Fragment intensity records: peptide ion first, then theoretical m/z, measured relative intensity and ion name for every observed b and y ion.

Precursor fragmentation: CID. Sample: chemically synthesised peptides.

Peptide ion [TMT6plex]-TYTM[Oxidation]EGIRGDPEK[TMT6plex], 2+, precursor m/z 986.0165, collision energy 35
376.276 140 y_1,
505.318 30 y_2,
550.817 20 y_8++,
602.371 1000 y_3,
685.335 90 b_10++,
739.380 10 y_11++,
774.419 30 y_5,
798.382 40 b_12++,
820.911 20 y_12++,
871.407 30 b_5,
928.428 10 b_6,
930.521 20 y_6,
1100.626 50 y_8,
1197.614 20 b_8,
1369.662 460 b_10,
1595.757 20 b_12

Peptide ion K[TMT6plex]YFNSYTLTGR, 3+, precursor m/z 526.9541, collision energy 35
175.119 408 y_1,
232.140 163 y_2,
333.188 367 y_3,
334.702 122 b_3++,
355.695 224 y_6++,
391.724 245 b_4++,
399.211 61 y_7++,
435.240 571 b_5++,
446.272 408 y_4,
456.233 245 y_8++,
516.771 1000 b_6++,
529.767 20 y_9++,
547.320 1000 y_5,
567.295 265 b_7++,
611.299 20 y_10++,
623.837 347 b_8++,
668.397 306 b_3,
674.361 449 b_9++,
702.872 163 b_10++,
710.383 551 y_6,
782.440 102 b_4,
797.415 163 y_7,
869.472 41 b_5,
911.458 41 y_8

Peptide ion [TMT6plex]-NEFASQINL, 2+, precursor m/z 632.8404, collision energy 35
246.145 347 y_2,
344.213 28 b_1,
359.229 167 y_3,
473.256 125 b_2,
487.287 97 y_4,
574.320 222 y_5,
620.324 167 b_3,
645.357 42 y_6,
691.361 639 b_4,
778.393 222 b_5,
792.425 56 y_7,
906.452 750 b_6,
921.468 28 y_8,
1019.536 1000 b_7,
1133.579 14 b_8

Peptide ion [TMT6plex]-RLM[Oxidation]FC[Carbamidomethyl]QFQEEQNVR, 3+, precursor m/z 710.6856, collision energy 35
516.289 500 y_4,
645.331 500 y_5,
678.841 1000 b_8++,
743.363 500 b_9++,
774.374 500 y_6,
807.884 500 b_10++,
978.469 500 b_13++

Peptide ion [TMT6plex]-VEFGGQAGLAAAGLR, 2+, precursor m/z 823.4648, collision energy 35
329.239 340 b_1,
345.224 40 y_3,
400.243 20 y_9++,
416.262 70 y_4,
458.281 750 b_2,
487.299 110 y_5,
558.336 150 y_6,
605.350 310 b_3,
662.371 240 b_4,
671.420 70 y_7,
719.393 160 b_5,
728.441 310 y_8,
799.478 290 y_9,
847.451 380 b_6,
918.488 290 b_7,
927.537 120 y_10,
975.510 440 b_8,
984.559 310 y_11,
1041.580 880 y_12,
1088.594 280 b_9,
1159.631 300 b_10,
1188.648 1000 y_13,
1230.668 230 b_11,
1301.705 180 b_12,
1317.691 940 y_14,
1358.727 100 b_13,
1471.811 170 b_14

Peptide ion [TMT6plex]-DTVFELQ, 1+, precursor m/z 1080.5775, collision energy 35
345.197 60 b_1,
446.245 110 b_2,
545.313 240 b_3,
692.382 290 b_4,
821.424 1000 b_5,
934.508 810 b_6

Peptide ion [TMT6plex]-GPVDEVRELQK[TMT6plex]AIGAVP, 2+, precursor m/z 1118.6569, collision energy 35
598.340 50 b_4,
727.382 10 b_5,
755.469 20 y_12++,
819.991 20 y_13++,
855.501 70 b_11++,
877.504 30 y_14++,
891.020 150 b_12++,
947.562 200 b_13++,
976.073 200 b_14++,
982.552 20 b_7,
1011.591 750 b_15++,
1061.125 1000 b_16++,
1638.974 20 y_13

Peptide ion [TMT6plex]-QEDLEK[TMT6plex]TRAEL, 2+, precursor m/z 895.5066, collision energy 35
358.229 70 b_1,
473.798 30 y_6++,
487.271 120 b_2,
488.283 60 y_4,
538.319 50 y_7++,
589.330 50 y_5,
594.861 260 y_8++,
601.345 40 b_6++,
602.298 670 b_3,
652.375 100 y_9++,
715.382 80 b_4,
716.896 50 y_10++,
729.919 270 b_8++,
765.438 160 b_9++,
829.959 1000 b_10++,
844.425 220 b_5,
946.588 230 y_6,
1075.631 60 y_7,
1188.715 660 y_8,
1201.683 30 b_6,
1302.731 30 b_7,
1303.742 120 y_9,
1432.785 60 y_10

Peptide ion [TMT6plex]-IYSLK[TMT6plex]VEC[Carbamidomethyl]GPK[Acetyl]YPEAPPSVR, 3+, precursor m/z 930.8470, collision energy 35
343.254 60 b_1,
458.272 30 y_4,
506.318 60 b_2,
508.264 20 y_9++,
532.349 210 b_5++,
555.325 280 y_5,
581.884 80 b_6++,
593.350 60 b_3,
626.362 400 y_6,
641.843 20 y_11++,
646.405 350 b_7++,
706.434 50 b_4,
726.420 110 b_8++,
750.369 50 y_13++,
755.405 180 y_7,
803.457 40 b_10++,
852.457 700 y_8,
864.425 10 y_15++,
888.510 390 b_11++,
970.042 1000 b_12++,
1015.521 210 y_9,
1018.568 30 b_13++,
1043.054 40 y_16++,
1063.692 80 b_5,
1083.089 200 b_14++,
1099.596 60 y_17++,
1118.608 280 b_15++,
1143.112 170 y_18++,
1162.760 70 b_6,
1167.134 10 b_16++,
1185.626 30 y_10,
1215.661 20 b_17++,
1224.643 360 y_19++,
1282.679 210 y_11,
1291.803 100 b_7,
1308.711 60 b_19++,
1339.700 120 y_12,
1451.833 50 b_8,
1499.731 110 y_13,
1508.855 60 b_9,
1628.774 50 y_14,
1727.842 30 y_15,
1776.013 20 b_11,
1939.076 20 b_12